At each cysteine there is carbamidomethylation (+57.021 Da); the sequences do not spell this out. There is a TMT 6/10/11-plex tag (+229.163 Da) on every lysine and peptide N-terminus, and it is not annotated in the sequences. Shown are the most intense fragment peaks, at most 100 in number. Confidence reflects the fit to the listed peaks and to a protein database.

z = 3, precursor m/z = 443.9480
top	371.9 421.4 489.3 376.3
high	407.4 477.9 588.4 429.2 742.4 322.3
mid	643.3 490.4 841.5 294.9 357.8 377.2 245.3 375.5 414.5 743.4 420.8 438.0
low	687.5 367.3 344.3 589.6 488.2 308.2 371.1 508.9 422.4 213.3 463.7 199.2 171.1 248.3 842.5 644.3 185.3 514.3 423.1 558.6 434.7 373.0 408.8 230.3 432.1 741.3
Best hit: HFEVVLK
P(correct): 99%
Modifications: only the fixed ones
Chemical formula: C58[13C]8H106N12[15N]2O14
Error: -0.0 ppm
Backbone bonds with an ion: 5 of 6
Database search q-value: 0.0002
Neutral mass: 1328.822 Da
Matched peaks: y(2) 2+ at 245.3 | y(3) 2+ at 294.9 | b(3) 2+ at 322.3 | y(4) 2+ at 344.3 | b(1) at 367.3 | b(4) 2+ at 371.9 | y(1) at 376.3 | y(1) 13C at 377.2 | b(5) 2+ at 421.4 | p-H2O 3+ at 438.0 | b(6) 2+ at 477.9 | y(2) at 489.3 | y(2) 13C at 490.4 | y(3) at 588.4 | y(3) 13C at 589.6 | b(3) at 643.3 | b(3) 13C at 644.3 | y(4) at 687.5 | b(4) at 742.4 | b(4) 13C at 743.4 | b(5) at 841.5 | b(5) 13C at 842.5

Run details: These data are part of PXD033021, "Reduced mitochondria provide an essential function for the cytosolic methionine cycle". Biological source: Paratrimastix pyriformis. Recorded for this sample: material: cells; tmt channels: differential centrifugation subcellular fractions (LOPIT). Enzyme: trypsin. Peptides were fragmented with CID and the spectra were recorded on Orbitrap Fusion. Low-resolution MS/MS; allow 0.5 m/z on fragment masses.